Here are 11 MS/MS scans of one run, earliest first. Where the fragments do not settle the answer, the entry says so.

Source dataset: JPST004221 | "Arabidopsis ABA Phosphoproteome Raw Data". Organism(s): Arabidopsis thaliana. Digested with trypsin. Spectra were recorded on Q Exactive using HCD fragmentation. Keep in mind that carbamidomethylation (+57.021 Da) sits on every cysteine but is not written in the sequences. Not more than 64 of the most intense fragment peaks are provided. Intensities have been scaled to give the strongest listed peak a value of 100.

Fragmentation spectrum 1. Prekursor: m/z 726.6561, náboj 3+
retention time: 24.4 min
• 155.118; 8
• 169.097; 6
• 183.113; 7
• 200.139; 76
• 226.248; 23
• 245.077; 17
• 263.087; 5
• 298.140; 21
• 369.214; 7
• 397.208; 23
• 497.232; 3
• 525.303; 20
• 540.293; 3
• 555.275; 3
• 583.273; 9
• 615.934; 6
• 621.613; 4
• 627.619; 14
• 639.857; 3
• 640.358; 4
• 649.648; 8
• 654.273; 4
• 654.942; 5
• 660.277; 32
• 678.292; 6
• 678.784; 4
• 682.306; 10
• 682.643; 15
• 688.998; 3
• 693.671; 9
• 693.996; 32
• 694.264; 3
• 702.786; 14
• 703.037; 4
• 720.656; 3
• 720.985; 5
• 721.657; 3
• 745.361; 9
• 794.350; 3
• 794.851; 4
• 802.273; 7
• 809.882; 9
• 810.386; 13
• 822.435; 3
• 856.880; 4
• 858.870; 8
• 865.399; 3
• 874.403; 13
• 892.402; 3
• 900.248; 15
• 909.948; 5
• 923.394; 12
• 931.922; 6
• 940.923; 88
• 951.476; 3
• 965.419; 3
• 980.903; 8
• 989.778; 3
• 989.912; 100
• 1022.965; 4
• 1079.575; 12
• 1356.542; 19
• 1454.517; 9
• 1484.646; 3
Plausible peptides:
1. AKPAEVKPAEEKPES[Phospho]DEED	0.90
Observed mass: 2176.946 Da
Ion assignments: 169.10 = int PA, 183.11 = b2-NH3, 200.14 = b2, 245.08 = y2-H2O, 263.09 = y2, 298.14 = int PAE, 397.21 = int PAEV, 525.30 = int PAEVK, 555.28 = int PAEEK, 639.86 = b12(2+), 640.36 = b12(2+) iso1, 660.28 = y17(3+), 694.00 = parent-H3PO4(3+), 720.66 = parent-H2O(3+), 720.99 = parent-NH3(3+), 802.27 = y7-H3PO4, 856.88 = y15-H3PO4(2+), 892.40 = y16-H3PO4(2+), 900.25 = y7, 940.92 = y17-H3PO4(2+), 980.90 = y17-H2O(2+), 989.91 = y17(2+), 1022.97 = b18(2+), 1356.54 = y12-H3PO4, 1454.52 = y12, 1484.65 = y13-H3PO4

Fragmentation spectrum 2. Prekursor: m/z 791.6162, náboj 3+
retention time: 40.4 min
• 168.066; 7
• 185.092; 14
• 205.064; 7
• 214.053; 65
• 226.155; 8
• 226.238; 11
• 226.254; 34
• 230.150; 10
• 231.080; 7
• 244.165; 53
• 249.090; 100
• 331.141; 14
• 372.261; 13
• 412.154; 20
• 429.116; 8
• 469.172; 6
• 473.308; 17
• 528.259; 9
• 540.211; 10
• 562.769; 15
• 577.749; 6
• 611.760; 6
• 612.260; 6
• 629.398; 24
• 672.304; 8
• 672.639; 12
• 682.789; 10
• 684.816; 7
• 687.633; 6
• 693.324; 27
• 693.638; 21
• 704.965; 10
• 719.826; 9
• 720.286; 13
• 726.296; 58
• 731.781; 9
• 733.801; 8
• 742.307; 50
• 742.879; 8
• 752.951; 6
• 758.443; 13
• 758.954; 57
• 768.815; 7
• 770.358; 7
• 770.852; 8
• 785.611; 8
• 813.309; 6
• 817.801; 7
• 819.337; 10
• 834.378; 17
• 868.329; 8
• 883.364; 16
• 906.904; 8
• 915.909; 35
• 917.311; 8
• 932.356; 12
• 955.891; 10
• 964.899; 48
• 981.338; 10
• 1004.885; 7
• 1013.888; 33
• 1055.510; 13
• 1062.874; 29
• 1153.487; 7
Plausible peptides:
1. TM[Oxidation]YGATGDGS[Phospho]S[Phospho]S[Phospho]DEEGVTKPK	0.95
Observed mass: 2371.827 Da
Ion assignments: 185.09 = b2-CH4SO, 226.16 = y2-H2O, 230.15 = int TK, 231.08 = b2-H2O, 244.17 = y2, 249.09 = b2, 372.26 = y3, 412.15 = b3, 469.17 = b4, 473.31 = y4, 540.21 = b5, 629.40 = y6, 731.78 = y13-H3PO4(2+), 758.44 = y7, 758.95 = parent-H3PO4(3+), 785.61 = parent-H2O(3+), 813.31 = b8, 817.80 = y15-H3PO4(2+), 868.33 = y16-H3PO4(2+), 917.31 = y16(2+), 932.36 = y18-H3PO4(2+), 981.34 = y18(2+), 1013.89 = y19-H3PO4(2+), 1062.87 = y19(2+)

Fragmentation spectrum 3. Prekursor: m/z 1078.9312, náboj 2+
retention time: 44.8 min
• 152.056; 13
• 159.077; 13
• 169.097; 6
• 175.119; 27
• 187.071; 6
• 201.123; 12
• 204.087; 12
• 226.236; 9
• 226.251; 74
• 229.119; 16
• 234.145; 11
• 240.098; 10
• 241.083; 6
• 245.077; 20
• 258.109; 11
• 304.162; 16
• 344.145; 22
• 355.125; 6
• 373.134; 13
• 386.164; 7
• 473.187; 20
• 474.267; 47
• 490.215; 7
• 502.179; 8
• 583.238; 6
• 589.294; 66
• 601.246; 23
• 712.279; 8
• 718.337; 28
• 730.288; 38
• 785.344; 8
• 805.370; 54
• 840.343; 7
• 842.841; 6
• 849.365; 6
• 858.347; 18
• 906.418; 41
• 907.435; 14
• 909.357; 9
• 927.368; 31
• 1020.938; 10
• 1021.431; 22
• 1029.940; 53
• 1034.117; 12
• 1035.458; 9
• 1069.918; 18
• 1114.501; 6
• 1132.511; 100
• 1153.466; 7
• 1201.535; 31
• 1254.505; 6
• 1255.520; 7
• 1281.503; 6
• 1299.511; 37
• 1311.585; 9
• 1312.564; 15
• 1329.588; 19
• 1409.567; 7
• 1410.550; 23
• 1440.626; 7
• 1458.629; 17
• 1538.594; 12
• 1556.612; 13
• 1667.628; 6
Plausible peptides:
1. DLDEQEQS[Phospho]PETSEN[Deamidated]GIER	0.90
Observed mass: 2155.848 Da
Ion assignments: 175.12 = y1, 201.12 = a2, 229.12 = b2, 240.10 = int EQ-H2O, 245.08 = int DE, 258.11 = int EQ, 304.16 = y2, 344.15 = b3, 355.13 = int DEQ-H2O, 373.13 = int DEQ, 386.16 = int QEQ, 473.19 = b4, 474.27 = y4, 502.18 = int DEQE, 583.24 = b5-H2O, 589.29 = y5, 601.25 = b5, 712.28 = b6-H2O, 718.34 = y6, 730.29 = b6, 805.37 = y7, 840.34 = b7-H2O, 842.84 = y14(2+), 858.35 = b7, 906.42 = y8, 927.37 = b8-H3PO4, 1029.94 = parent-H3PO4(2+), 1035.46 = y9, 1069.92 = parent-H2O(2+), 1114.50 = y10-H2O, 1132.51 = y10, 1153.47 = b10-H3PO4, 1201.54 = y11-H3PO4, 1254.51 = b11-H3PO4, 1255.52 = b11-H3PO4 iso1, 1281.50 = y11-H2O, 1299.51 = y11, 1329.59 = y12-H3PO4, 1409.57 = y12-H2O, 1410.55 = y12-NH3, 1458.63 = y13-H3PO4, 1538.59 = y13-H2O, 1556.61 = y13

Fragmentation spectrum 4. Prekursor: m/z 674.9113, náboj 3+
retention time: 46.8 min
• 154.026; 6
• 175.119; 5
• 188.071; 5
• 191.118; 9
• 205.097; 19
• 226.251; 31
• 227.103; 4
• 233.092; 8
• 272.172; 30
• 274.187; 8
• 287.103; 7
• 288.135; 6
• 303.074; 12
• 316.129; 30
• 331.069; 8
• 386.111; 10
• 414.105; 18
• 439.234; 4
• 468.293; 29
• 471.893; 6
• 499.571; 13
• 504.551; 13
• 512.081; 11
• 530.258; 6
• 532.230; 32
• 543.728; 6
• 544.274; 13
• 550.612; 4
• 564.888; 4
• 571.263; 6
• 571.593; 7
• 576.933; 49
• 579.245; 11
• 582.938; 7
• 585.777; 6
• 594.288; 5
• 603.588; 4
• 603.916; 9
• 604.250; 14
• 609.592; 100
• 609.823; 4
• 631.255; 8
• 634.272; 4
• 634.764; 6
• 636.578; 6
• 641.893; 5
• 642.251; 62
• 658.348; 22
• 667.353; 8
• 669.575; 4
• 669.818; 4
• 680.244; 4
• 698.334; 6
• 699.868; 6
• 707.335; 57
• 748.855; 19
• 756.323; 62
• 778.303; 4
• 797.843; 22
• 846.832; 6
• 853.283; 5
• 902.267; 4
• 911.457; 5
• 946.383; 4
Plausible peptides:
1. S[Phospho]YT[Phospho]PEQARS[Phospho]QS[Phospho]PVPR	0.95
Observed mass: 2021.712 Da
Ion assignments: 175.12 = y1, 227.10 = int PE, 233.09 = b2-H3PO4, 272.17 = y2, 303.07 = a2, 331.07 = b2, 414.11 = b3-H3PO4, 468.29 = y4, 504.55 = y12(3+), 512.08 = b3, 530.26 = y9-H3PO4(2+), 543.73 = y8(2+), 564.89 = y13(3+), 579.25 = y9(2+), 594.29 = y10-H3PO4(2+), 634.27 = y10-H2O(2+), 634.76 = y10-NH3(2+), 642.25 = parent-H3PO4(3+), 707.34 = y12-H3PO4(2+), 756.32 = y12(2+), 797.84 = y13-H3PO4(2+), 846.83 = y13(2+)

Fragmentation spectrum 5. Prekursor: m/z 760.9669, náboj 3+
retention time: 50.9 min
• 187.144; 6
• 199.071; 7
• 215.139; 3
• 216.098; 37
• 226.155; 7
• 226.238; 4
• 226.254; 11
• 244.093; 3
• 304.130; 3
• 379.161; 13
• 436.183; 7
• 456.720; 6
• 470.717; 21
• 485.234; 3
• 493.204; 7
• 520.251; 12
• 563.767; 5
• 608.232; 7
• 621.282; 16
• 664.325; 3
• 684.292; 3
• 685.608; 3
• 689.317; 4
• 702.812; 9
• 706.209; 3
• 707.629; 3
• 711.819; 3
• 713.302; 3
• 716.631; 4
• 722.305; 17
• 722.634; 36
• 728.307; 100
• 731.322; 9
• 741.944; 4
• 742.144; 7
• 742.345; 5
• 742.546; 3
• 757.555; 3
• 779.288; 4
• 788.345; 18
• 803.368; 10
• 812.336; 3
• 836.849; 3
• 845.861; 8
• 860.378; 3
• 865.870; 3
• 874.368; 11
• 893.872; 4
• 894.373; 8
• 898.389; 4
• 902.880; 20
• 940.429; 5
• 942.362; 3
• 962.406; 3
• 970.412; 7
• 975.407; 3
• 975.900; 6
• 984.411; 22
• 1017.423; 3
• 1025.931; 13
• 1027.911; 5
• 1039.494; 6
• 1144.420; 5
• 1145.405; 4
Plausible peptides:
1. KPGSDNGFHVSDYGNN[Deamidated]GGYT[Phospho]N	0.90
Observed mass: 2279.879 Da
Ion assignments: 216.10 = y2-H3PO4, 226.16 = b2, 379.16 = y3-H3PO4, 436.18 = y4-H3PO4, 470.72 = b9(2+), 485.23 = b5, 493.20 = y5-H3PO4, 520.25 = b10(2+), 563.77 = b11(2+), 608.23 = y6-H3PO4, 621.28 = b12(2+), 702.81 = b13(2+), 706.21 = y6, 728.31 = parent-H3PO4(3+), 731.32 = b14(2+), 779.29 = y8-H3PO4, 788.35 = b15(2+), 803.37 = b8, 836.85 = b16-H2O(2+), 845.86 = b16(2+), 874.37 = b17(2+), 893.87 = b18-H2O(2+), 894.37 = b18-NH3(2+), 902.88 = b18(2+), 940.43 = b9, 942.36 = y9-H3PO4, 975.41 = b19-H2O(2+), 975.90 = b19-NH3(2+), 984.41 = b19(2+), 1025.93 = b20-H3PO4(2+), 1027.91 = y20-H3PO4(2+), 1039.49 = b10, 1144.42 = y11-H3PO4

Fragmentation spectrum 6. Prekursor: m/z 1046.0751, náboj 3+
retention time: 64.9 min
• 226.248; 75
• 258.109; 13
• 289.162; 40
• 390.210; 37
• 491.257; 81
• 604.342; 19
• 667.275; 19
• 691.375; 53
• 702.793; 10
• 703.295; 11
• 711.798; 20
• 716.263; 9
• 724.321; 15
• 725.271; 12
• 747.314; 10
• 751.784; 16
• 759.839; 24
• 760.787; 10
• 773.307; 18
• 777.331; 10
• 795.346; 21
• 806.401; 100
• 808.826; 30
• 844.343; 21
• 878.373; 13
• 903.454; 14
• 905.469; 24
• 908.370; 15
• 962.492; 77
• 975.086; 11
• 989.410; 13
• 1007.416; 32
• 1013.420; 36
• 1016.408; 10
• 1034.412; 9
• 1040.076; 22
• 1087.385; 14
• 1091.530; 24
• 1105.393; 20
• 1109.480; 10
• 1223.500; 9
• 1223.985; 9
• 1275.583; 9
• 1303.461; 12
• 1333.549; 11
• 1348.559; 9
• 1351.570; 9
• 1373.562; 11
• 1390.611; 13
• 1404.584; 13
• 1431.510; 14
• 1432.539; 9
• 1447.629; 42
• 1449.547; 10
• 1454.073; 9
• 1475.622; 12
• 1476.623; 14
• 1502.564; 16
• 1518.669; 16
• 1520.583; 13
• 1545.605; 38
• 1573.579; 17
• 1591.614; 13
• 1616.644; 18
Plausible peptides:
1. EQT[Phospho]S[Phospho]RITESEQAAGDS[Phospho]DEGVDSITTGGR	0.70
2. EQTS[Phospho]RIT[Phospho]ESEQAAGDS[Phospho]DEGVDSITTGGR	0.20
3. EQT[Phospho]SRIT[Phospho]ESEQAAGDS[Phospho]DEGVDSITTGGR	0.10
These differ only in where the modification sits.
Observed mass: 3135.203 Da
Ion assignments, assuming the first: 258.11 = b2, 289.16 = y3, 390.21 = y4, 491.26 = y5, 604.34 = y6, 691.38 = y7, 711.80 = b12-H3PO4(2+), 716.26 = b11-H2O(2+), 724.32 = y15-H3PO4(2+), 725.27 = b11(2+), 747.31 = b13-H3PO4(2+), 751.78 = b12-H2O(2+), 759.84 = y16-H3PO4(2+), 760.79 = b12(2+), 773.31 = y15(2+), 777.33 = b6-H3PO4, 806.40 = y8, 808.83 = y16(2+), 844.34 = y17(2+), 878.37 = b7-H3PO4, 905.47 = y9, 908.37 = y18(2+), 962.49 = y10, 1007.42 = b8-H3PO4, 1013.42 = parent-H3PO4(3+), 1016.41 = y20(2+), 1040.08 = parent-H2O(3+), 1087.39 = b8-H2O, 1091.53 = y11, 1105.39 = b8, 1223.50 = b10-H3PO4, 1275.58 = y13-H3PO4, 1303.46 = b10-H2O, 1373.56 = y13, 1390.61 = y14-H3PO4, 1431.51 = b11-H2O, 1447.63 = y15-H3PO4, 1502.56 = b12-H2O, 1518.67 = y16-H3PO4, 1545.61 = y15, 1591.61 = b13, 1616.64 = y16

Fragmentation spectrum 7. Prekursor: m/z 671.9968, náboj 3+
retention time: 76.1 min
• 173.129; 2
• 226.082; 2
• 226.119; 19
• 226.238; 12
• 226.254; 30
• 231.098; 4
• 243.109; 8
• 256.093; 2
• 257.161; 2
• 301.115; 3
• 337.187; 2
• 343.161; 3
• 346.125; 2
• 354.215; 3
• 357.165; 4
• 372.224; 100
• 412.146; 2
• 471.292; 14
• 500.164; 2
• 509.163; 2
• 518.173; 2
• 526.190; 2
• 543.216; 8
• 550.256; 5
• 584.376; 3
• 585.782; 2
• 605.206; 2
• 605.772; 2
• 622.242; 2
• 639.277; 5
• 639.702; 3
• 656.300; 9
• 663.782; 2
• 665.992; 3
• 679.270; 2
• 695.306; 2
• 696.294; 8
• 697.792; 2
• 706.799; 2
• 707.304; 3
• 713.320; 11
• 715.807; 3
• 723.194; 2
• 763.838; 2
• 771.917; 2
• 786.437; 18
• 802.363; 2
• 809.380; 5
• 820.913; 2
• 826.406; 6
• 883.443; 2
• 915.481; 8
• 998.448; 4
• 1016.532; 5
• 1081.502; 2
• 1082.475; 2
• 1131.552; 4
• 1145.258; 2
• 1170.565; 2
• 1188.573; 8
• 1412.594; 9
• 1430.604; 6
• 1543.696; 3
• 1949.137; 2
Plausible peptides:
1. NQN[Deamidated]GQLGLGDTEDSLVPQK	0.95
Protein's organism: Arabidopsis thaliana
Observed mass: 2012.969 Da
Ion assignments: 226.08 = b2-NH3, 226.12 = int PQ, 231.10 = int TE, 243.11 = b2, 257.16 = y2-H2O, 301.12 = int QN[Deamidated]G, 343.16 = int GLGD, 346.13 = int DTE, 354.22 = y3-H2O, 372.22 = y3, 471.29 = y4, 526.19 = b5-NH3, 543.22 = b5, 584.38 = y5, 585.78 = y11-H2O(2+), 639.28 = b6-NH3, 656.30 = b6, 665.99 = parent-H2O(3+), 695.31 = b7-H2O, 696.29 = b7-NH3, 713.32 = b7, 786.44 = y7, 809.38 = b8-NH3, 826.41 = b8, 915.48 = y8, 998.45 = b10, 1016.53 = y9, 1082.48 = b11-NH3, 1131.55 = y10, 1170.57 = y11-H2O, 1188.57 = y11, 1412.59 = b14-H2O, 1430.60 = b14, 1543.70 = b15

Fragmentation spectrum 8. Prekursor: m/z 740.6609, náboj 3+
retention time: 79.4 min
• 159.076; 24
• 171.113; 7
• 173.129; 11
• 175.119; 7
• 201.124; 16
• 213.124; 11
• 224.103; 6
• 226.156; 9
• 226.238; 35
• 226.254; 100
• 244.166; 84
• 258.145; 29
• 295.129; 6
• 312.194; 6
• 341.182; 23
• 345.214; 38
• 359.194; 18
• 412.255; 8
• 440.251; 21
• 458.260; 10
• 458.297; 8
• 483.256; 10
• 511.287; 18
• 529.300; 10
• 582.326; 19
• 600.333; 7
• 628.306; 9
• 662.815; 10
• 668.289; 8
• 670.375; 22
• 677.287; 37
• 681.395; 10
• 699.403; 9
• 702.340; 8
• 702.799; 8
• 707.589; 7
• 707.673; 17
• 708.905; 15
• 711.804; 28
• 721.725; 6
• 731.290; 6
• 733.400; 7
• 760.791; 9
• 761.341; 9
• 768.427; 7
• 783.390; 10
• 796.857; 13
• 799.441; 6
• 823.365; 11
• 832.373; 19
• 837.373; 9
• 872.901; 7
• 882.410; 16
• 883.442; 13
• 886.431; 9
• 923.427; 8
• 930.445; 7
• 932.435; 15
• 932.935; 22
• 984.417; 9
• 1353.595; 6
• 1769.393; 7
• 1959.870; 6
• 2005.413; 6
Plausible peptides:
1. TGVTVAAVS[Phospho]PGSQM[Oxidation]S[Phospho]PDLTPK picked at isotope +1	0.98
Observed mass: 2218.961 Da (M+1 peak)
Ion assignments: 159.08 = b2, 171.11 = int VA, 173.13 = int VT-CO, 201.12 = int VT, 226.16 = y2-H2O, 244.17 = y2, 258.15 = b3, 312.19 = int LTP, 341.18 = b4-H2O, 345.21 = y3, 359.19 = b4, 440.25 = b5-H2O, 458.26 = b5, 458.30 = y4, 511.29 = b6-H2O, 529.30 = b6, 582.33 = b7-H2O, 600.33 = b7, 628.31 = y12-H3PO4(2+), 668.29 = y12-H2O(2+), 670.38 = y6, 677.29 = y12(2+), 681.40 = b8-H2O, 699.40 = b8, 707.67 = parent-H3PO4(3+), 711.80 = y13-H3PO4(2+), 760.79 = y13(2+), 761.34 = y14-H3PO4(2+), 768.43 = b9-H3PO4, 796.86 = y15-H3PO4(2+), 832.37 = y16-H3PO4(2+), 837.37 = y7, 886.43 = y8-H3PO4, 932.44 = y18-H3PO4(2+), 932.94 = y18-H3PO4(2+) iso1, 984.42 = y8, 1353.60 = y12

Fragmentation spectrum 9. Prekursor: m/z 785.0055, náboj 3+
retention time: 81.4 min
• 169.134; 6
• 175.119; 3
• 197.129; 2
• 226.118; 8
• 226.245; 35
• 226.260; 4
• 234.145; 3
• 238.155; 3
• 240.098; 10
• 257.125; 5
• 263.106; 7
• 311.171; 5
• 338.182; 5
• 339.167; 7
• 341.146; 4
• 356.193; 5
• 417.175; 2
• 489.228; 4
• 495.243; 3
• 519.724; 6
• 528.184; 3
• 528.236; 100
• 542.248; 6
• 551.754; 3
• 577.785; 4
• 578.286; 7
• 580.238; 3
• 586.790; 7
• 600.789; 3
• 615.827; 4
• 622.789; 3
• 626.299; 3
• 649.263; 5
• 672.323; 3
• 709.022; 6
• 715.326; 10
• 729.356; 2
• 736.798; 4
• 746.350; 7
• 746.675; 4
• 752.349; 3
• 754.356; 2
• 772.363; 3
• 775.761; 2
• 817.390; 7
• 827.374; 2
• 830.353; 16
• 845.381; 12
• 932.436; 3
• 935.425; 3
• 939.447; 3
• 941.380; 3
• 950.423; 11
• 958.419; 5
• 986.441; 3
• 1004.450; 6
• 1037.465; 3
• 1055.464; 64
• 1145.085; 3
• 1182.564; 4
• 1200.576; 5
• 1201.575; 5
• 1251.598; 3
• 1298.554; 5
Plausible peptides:
1. QQVPDFGYS[Phospho]PVPQN[Deamidated]GYSSSSK	0.90
Observed mass: 2351.995 Da
Ion assignments: 169.13 = int VP-CO, 197.13 = int VP, 226.12 = int PQ, 234.15 = y2, 240.10 = b2-NH3, 257.13 = b2, 338.18 = b3-H2O, 339.17 = b3-NH3, 341.15 = int PQN[Deamidated], 356.19 = b3, 417.18 = int PDFG, 495.24 = y5, 519.72 = y10-NH3(2+), 528.24 = y10(2+), 580.24 = int PDFGY, 626.30 = y12(2+), 715.33 = y7, 752.35 = parent-H3PO4(3+), 754.36 = b7-H2O, 772.36 = b7, 830.35 = y8, 935.43 = b8, 941.38 = y9-NH3, 950.42 = y18-H3PO4(2+), 958.42 = y9, 1004.45 = b9-H3PO4, 1055.46 = y10, 1200.58 = b11-H3PO4, 1201.58 = b11-H3PO4 iso1, 1251.60 = y12, 1298.55 = b11

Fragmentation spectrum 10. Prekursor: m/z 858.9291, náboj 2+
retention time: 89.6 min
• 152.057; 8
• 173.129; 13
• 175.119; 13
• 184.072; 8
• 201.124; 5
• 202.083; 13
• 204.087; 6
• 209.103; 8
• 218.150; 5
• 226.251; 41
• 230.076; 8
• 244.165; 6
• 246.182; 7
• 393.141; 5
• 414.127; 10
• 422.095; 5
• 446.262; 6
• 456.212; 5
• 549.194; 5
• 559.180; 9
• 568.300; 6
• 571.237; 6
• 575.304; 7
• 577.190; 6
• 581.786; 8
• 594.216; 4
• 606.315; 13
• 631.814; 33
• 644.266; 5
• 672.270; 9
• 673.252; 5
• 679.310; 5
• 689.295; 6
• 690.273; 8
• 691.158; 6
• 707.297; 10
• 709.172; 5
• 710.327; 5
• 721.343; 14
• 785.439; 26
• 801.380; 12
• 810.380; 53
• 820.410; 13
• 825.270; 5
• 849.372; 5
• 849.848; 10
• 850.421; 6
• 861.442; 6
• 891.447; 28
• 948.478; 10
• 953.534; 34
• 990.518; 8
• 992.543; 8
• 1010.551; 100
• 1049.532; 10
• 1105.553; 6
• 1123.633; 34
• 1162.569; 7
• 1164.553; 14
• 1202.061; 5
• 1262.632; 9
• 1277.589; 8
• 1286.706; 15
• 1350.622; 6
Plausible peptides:
1. SNN[Deamidated]NYLGPAPLEDIAK	0.75
2. SNNN[Deamidated]YLGPAPLEDIAK	0.20
These differ only in where the modification sits.
Observed mass: 1715.844 Da
Ion assignments, assuming the first: 184.07 = b2-H2O, 201.12 = y2-NH3, 202.08 = b2, 218.15 = y2, 393.14 = int N[Deamidated]NY, 414.13 = b4-NH3, 446.26 = y4, 568.30 = int PLEDI, 575.30 = y5, 577.19 = b5-NH3, 594.22 = b5, 679.31 = a6, 689.30 = b6-H2O, 690.27 = b6-NH3, 707.30 = b6, 785.44 = y7, 850.42 = parent-NH3(2+), 953.53 = y9, 992.54 = y10-H2O, 1010.55 = y10, 1123.63 = y11, 1286.71 = y12

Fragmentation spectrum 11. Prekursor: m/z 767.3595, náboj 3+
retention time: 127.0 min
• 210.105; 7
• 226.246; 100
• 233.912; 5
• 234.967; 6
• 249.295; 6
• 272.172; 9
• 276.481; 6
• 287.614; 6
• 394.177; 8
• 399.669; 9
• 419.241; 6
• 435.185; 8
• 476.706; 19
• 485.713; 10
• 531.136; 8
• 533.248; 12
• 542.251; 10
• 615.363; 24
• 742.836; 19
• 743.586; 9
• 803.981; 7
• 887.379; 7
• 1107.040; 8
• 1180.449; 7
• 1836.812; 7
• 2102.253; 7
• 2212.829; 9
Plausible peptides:
1. HHHPSSDATLFSSS[Phospho]LPVFPR picked at isotope +1	0.25
2. HHHPSSDATLFSS[Phospho]SLPVFPR picked at isotope +1	0.25
3. HHHPSSDATLFS[Phospho]SSLPVFPR picked at isotope +1	0.15
4. HHHPSSDAT[Phospho]LFSSSLPVFPR picked at isotope +1	0.15
These differ only in where the modification sits.
Observed mass: 2299.057 Da (M+1 peak)
Ion assignments, assuming the first: 272.17 = y2, 394.18 = b3-H2O, 399.67 = b7(2+), 419.24 = y3, 435.19 = b8(2+), 476.71 = b9-H2O(2+), 485.71 = b9(2+), 533.25 = b10-H2O(2+), 542.25 = b10(2+), 615.36 = y5